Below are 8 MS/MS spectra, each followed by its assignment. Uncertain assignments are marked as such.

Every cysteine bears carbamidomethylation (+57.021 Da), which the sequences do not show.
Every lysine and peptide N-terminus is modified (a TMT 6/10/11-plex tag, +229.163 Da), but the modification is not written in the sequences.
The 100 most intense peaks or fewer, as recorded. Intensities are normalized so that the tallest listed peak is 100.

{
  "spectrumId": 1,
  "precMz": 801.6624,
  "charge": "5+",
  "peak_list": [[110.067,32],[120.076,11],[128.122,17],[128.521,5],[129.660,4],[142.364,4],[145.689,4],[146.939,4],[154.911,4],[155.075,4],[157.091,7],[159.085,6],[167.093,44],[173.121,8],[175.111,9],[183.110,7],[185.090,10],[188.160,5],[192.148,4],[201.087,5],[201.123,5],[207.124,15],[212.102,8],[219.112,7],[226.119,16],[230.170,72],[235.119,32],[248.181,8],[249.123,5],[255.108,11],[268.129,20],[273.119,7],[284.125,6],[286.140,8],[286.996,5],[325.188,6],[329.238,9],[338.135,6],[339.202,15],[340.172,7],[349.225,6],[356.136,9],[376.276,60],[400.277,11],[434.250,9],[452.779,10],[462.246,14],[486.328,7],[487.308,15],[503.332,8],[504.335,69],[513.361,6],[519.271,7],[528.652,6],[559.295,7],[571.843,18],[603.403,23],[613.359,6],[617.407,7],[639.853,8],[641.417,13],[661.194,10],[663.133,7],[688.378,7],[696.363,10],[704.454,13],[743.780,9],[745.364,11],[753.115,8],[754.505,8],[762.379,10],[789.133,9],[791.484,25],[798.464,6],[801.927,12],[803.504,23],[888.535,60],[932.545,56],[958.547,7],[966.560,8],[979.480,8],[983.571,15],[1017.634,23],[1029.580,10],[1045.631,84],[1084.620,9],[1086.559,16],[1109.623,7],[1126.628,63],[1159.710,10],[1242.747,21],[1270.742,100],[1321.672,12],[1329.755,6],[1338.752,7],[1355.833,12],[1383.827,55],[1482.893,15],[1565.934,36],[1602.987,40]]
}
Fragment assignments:
m/z 376.276: y1+
m/z 504.335: y2+
m/z 603.403: y3+
m/z 704.454: y4+
m/z 791.484: y5+
m/z 888.535: y6+
m/z 803.504: b3+
m/z 932.545: b4+
m/z 1045.631: b5+
m/z 571.843: b6++
m/z 1270.742: b7+
m/z 1383.827: b8+
m/z 1482.893: b9+
m/z 486.328: y2-H2O+
m/z 487.308: y2-NH3+
m/z 1084.620: y8-H2O+
m/z 1565.934: b10-H2O+
m/z 1017.634: a5+
m/z 1242.747: a7+
m/z 1355.833: a8+
m/z 185.090: int. PS
m/z 201.123: int. VT
m/z 207.124: int. PH-CO
m/z 212.102: int. PN
m/z 226.119: int. PQ
m/z 235.119: int. PH
m/z 268.129: int. PST-H2O
m/z 284.125: int. GPE
m/z 286.140: int. PST
m/z 325.188: int. PNL
m/z 339.202: int. LPQ
m/z 462.246: int. HPNL
m/z 519.271: int. PNLHG
m/z 559.295: int. PHPNL
m/z 696.363: int. PHPNLH
m/z 230.170: tag ion
m/z 128.122: reporter
Suggested sequence: KTDELPQLVTLPHPNLHGPEILDVPSTVQK at M+1
Confidence: 80%
Other candidates: KTDELPQLVTLPHPN[Deamidated]LHGPEILDVPSTVQK (5%)

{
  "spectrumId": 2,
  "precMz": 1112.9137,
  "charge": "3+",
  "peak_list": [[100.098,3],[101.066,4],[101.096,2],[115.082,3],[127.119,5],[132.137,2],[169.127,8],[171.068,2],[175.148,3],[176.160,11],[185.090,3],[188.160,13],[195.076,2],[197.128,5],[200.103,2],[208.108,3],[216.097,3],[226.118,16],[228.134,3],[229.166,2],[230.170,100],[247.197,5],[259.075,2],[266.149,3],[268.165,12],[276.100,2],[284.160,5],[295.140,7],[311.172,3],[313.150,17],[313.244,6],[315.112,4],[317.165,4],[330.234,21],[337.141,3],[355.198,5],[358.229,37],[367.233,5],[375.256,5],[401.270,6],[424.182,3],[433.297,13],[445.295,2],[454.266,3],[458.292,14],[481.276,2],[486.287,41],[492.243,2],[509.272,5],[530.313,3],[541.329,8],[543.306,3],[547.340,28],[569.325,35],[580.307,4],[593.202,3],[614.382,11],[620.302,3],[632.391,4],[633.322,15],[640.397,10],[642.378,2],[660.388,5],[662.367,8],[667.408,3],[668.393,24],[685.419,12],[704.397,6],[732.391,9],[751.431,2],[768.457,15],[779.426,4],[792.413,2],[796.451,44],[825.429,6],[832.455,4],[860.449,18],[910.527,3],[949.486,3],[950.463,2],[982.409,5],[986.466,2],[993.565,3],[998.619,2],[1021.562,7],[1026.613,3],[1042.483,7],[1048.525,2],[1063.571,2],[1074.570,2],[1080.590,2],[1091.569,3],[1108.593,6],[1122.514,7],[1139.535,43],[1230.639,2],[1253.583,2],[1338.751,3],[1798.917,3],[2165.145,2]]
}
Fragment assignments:
m/z 433.297: y2+
m/z 547.340: y3+
m/z 662.367: y4+
m/z 825.429: y5+
m/z 1042.483: y7+
m/z 1139.535: y8+
m/z 792.413: y10++
m/z 1798.917: y12+
m/z 2165.145: y16+
m/z 358.229: b1+
m/z 486.287: b2+
m/z 633.322: b3+
m/z 732.391: b4+
m/z 860.449: b5+
m/z 530.313: y3-NH3+
m/z 1122.514: y8-NH3+
m/z 1074.570: y16-NH3++
m/z 1230.639: y19-NH3++
m/z 569.325: b3-CH4SO+
m/z 668.393: b4-CH4SO+
m/z 796.451: b5-CH4SO+
m/z 1021.562: b7-CH4SO+
m/z 1108.593: b8-CH4SO+
m/z 330.234: a1+
m/z 458.292: a2+
m/z 704.397: a4+
m/z 832.455: a5+
m/z 266.149: int. SPV-H2O
m/z 268.165: int. PVA
m/z 284.160: int. SPV
m/z 295.140: int. PQS-H2O
m/z 313.150: int. PQS
m/z 315.112: int. PGC
m/z 355.198: int. SPVA
m/z 367.233: int. PVAV
m/z 454.266: int. PVAVS
m/z 509.272: int. PQSPV
m/z 580.307: int. PQSPVA
m/z 593.202: int. PGCYD
m/z 660.388: int. SQSK
m/z 230.170: tag ion
m/z 127.119: reporter
Suggested sequence: QQM[Oxidation]VQPQSPVAVSQSKPGCYDNGK
Confidence: 99%
PTMs: oxidation on M3 | Elemental formula: C134[13C]12H237N36[15N]3O45S2 | Calculated mass: 3335.7211 Da | Explained intensity: 70% | Backbone bonds with an ion: 14 of 23 | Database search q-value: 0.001

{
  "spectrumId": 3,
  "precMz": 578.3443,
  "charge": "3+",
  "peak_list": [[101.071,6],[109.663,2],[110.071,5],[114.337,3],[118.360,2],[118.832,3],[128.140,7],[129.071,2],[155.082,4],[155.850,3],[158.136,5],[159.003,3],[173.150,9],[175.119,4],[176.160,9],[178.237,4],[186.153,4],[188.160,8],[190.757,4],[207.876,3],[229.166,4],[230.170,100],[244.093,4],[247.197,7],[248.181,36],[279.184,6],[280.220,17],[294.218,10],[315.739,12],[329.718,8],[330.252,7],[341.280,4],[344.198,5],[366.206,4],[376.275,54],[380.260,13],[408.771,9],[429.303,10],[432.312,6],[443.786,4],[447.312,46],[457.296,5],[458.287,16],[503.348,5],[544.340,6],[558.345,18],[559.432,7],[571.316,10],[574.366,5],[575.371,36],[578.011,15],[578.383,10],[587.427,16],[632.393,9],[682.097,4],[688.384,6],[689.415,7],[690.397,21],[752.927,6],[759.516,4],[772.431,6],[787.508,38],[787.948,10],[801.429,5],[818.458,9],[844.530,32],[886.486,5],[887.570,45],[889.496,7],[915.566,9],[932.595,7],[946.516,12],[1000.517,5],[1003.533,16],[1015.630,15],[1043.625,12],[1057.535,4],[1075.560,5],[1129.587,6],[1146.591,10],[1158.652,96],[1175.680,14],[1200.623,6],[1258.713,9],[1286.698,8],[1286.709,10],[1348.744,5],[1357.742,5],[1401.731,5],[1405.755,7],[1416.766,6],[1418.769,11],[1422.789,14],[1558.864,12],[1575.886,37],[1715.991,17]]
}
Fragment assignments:
m/z 376.275: y1+
m/z 447.312: y2+
m/z 575.371: y3+
m/z 690.397: y4+
m/z 818.458: y5+
m/z 889.496: y6+
m/z 946.516: y7+
m/z 1075.560: y8+
m/z 1146.591: y9+
m/z 587.427: b1+
m/z 294.218: b1++
m/z 787.508: b3+
m/z 844.530: b4+
m/z 915.566: b5+
m/z 458.287: b5++
m/z 1043.625: b6+
m/z 1158.652: b7+
m/z 1286.709: b8+
m/z 1357.742: b9+
m/z 429.303: y2-H2O+
m/z 558.345: y3-NH3+
m/z 801.429: y5-NH3+
m/z 571.316: b7-NH3++
m/z 559.432: a1+
m/z 759.516: a3+
m/z 887.570: a5+
m/z 1015.630: a6+
m/z 1258.713: a8+
m/z 244.093: int. QN[Deamidated]
m/z 101.071: Q immonium
m/z 230.170: tag ion
m/z 128.140: reporter
Suggested sequence: KAEGAQN[Deamidated]QAK
Confidence: 99%
PTMs: deamidation on N7 | Elemental formula: C66[13C]12H132N17[15N]3O23 | Calculated mass: 1732.0088 Da | Explained intensity: 58% | Backbone bonds with an ion: 9 of 9 | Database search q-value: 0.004

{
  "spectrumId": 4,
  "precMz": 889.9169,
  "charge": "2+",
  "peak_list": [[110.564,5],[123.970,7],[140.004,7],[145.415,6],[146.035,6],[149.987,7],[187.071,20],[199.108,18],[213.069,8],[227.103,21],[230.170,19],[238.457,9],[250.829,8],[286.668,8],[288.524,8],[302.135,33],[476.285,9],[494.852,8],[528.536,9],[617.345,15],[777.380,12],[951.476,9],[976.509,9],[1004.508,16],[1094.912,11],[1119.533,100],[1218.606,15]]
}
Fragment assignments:
m/z 302.135: y3+
m/z 617.345: b5+
m/z 777.380: b6+
m/z 1004.508: b8+
m/z 1119.533: b9+
m/z 1218.606: b10+
m/z 187.071: y2-H2O+
m/z 976.509: a8+
m/z 199.108: int. PE-CO
m/z 227.103: int. PE
m/z 230.170: tag ion
Suggested sequence: GVSGSCNIDVVCPEG
Confidence: 90%
PTMs: only the fixed ones | Elemental formula: C69[13C]4H120N19[15N]O27S2 | Calculated mass: 1777.8178 Da | Explained intensity: 69% | Backbone bonds with an ion: 6 of 14 | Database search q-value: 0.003

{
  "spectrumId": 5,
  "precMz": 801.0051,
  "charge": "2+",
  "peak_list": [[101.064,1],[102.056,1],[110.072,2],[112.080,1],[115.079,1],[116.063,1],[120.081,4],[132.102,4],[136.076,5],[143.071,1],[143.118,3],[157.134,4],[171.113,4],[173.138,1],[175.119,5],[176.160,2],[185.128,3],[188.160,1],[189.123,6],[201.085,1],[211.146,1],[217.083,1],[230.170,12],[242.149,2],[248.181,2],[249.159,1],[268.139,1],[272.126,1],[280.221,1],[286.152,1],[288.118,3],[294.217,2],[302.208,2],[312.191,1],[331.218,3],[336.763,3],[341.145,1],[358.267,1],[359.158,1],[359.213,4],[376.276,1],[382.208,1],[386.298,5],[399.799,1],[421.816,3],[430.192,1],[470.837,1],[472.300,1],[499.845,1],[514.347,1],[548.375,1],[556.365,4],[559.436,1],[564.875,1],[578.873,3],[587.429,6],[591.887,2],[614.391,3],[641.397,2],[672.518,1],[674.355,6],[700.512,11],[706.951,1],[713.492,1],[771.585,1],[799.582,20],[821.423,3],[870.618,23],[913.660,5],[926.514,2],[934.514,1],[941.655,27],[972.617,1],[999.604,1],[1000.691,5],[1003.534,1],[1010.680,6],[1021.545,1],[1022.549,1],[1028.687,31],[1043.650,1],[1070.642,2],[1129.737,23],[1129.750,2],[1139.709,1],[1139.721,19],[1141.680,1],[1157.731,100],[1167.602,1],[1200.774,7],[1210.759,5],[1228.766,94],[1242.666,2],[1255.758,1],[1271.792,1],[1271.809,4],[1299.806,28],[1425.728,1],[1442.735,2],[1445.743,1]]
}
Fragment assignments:
m/z 132.102: y1+
m/z 189.123: y2+
m/z 302.208: y3+
m/z 587.429: b1+
m/z 700.512: b2+
m/z 870.618: b4+
m/z 941.655: b5+
m/z 1028.687: b6+
m/z 1157.731: b7+
m/z 1228.766: b8+
m/z 1299.806: b9+
m/z 706.951: b10++
m/z 171.113: y2-H2O+
m/z 1010.680: b6-H2O+
m/z 1139.721: b7-H2O+
m/z 1210.759: b8-H2O+
m/z 641.397: b9-H2O++
m/z 559.436: a1+
m/z 672.518: a2+
m/z 771.585: a3+
m/z 913.660: a5+
m/z 1000.691: a6+
m/z 1129.737: a7+
m/z 1200.774: a8+
m/z 1271.809: a9+
m/z 157.134: int. AL-CO
m/z 185.128: int. AL
m/z 201.085: int. Q[Deamidated]A
m/z 217.083: int. SQ[Deamidated]
m/z 242.149: int. VAA
m/z 272.126: int. Q[Deamidated]AA
m/z 288.118: int. ASQ[Deamidated]
m/z 359.158: int. AASQ[Deamidated]
m/z 230.170: tag ion
Suggested sequence: KLVAASQ[Deamidated]AALGL
Confidence: 99%
PTMs: deamidation on Q7 | Elemental formula: C67[13C]8H131N15[15N]2O20 | Calculated mass: 1599.9965 Da | Explained intensity: 78% | Backbone bonds with an ion: 10 of 11 | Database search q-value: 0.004

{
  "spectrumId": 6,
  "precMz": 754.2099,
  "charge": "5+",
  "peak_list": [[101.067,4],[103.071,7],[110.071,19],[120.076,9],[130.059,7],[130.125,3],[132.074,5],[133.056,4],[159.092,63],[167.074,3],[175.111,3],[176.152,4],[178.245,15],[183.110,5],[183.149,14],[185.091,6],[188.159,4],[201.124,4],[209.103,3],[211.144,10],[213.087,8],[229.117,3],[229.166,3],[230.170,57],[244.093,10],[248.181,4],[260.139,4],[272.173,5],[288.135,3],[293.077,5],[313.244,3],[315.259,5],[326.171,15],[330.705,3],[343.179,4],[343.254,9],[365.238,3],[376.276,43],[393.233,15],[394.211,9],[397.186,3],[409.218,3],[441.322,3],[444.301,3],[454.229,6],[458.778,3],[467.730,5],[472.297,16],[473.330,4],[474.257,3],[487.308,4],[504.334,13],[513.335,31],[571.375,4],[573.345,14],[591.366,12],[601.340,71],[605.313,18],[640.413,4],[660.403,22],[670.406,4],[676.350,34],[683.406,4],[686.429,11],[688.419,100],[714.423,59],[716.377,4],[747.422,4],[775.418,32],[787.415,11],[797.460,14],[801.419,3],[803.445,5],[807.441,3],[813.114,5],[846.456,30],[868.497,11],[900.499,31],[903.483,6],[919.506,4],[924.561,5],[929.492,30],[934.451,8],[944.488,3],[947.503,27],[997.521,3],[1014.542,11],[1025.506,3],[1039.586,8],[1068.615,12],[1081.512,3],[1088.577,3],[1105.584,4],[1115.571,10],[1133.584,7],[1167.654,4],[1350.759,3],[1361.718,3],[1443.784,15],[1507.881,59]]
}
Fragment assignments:
m/z 376.276: y1+
m/z 513.335: y2+
m/z 660.403: y3+
m/z 330.705: y3++
m/z 797.460: y4+
m/z 868.497: y5+
m/z 1068.615: y7+
m/z 343.254: b1+
m/z 472.297: b2+
m/z 601.340: b3+
m/z 714.423: b4+
m/z 924.561: b6+
m/z 1039.586: b7+
m/z 1167.654: b8+
m/z 315.259: a1+
m/z 444.301: a2+
m/z 573.345: a3+
m/z 686.429: a4+
m/z 326.171: int. PLD
m/z 409.218: int. TVAH
m/z 454.229: int. PLDQ
m/z 110.071: H immonium
m/z 230.170: tag ion
Suggested sequence: IEEIPLDQVDIDKEN[Deamidated]EM[Oxidation]LVTVAHFHK
Confidence: 75%
Other candidates: IEEIPLDQVDIDKENEM[Oxidation]LVTVAHFHK at M+1 (10%)

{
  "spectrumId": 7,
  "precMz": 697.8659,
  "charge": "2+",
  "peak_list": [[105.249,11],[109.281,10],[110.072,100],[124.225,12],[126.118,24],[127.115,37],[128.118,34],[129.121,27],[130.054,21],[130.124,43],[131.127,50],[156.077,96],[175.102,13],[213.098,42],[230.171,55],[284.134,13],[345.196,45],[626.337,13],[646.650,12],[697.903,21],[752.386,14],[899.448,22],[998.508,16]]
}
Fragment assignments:
m/z 156.077: y1+
m/z 213.098: y2+
m/z 284.134: y3+
m/z 345.196: b1+
m/z 626.337: b4+
m/z 899.448: b6+
m/z 998.508: b7+
m/z 110.072: H immonium
m/z 230.171: tag ion
m/z 126.118: reporter
Suggested sequence: DPPSWSVLAGH
Confidence: 99%
PTMs: only the fixed ones | Elemental formula: C61[13C]4H96N15[15N]O18 | Calculated mass: 1393.7193 Da | Explained intensity: 58% | Backbone bonds with an ion: 7 of 10 | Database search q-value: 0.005

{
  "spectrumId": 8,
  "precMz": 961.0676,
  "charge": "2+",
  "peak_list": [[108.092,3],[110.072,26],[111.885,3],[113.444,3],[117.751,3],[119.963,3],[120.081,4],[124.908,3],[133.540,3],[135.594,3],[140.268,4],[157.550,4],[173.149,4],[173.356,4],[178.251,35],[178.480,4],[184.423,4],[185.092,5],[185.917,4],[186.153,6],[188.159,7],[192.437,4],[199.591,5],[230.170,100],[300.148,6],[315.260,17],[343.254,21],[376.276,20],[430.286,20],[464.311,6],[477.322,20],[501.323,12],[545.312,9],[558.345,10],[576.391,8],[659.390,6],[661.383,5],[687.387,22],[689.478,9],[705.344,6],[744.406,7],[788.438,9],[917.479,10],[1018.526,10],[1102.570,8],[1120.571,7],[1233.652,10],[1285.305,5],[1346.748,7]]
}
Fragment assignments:
m/z 376.276: y1+
m/z 477.322: y2+
m/z 576.391: y3+
m/z 689.478: y4+
m/z 343.254: b1+
m/z 430.286: b2+
m/z 501.323: b3+
m/z 558.345: b4+
m/z 687.387: b5+
m/z 788.438: b6+
m/z 917.479: b7+
m/z 1018.526: b8+
m/z 315.260: a1+
m/z 659.390: a5+
m/z 230.170: tag ion
Suggested sequence: LSAGETETTLLVTK
Confidence: 99%
PTMs: only the fixed ones | Elemental formula: C79[13C]8H151N17[15N]2O28 | Calculated mass: 1920.1185 Da | Explained intensity: 57% | Backbone bonds with an ion: 12 of 13 | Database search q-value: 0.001

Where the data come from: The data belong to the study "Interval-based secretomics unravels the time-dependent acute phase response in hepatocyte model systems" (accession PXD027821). The sample originates from Homo sapiens. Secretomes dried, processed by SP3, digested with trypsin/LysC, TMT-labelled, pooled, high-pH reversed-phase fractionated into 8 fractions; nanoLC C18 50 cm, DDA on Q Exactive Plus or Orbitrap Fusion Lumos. Enzyme used for proteolysis: trypsin.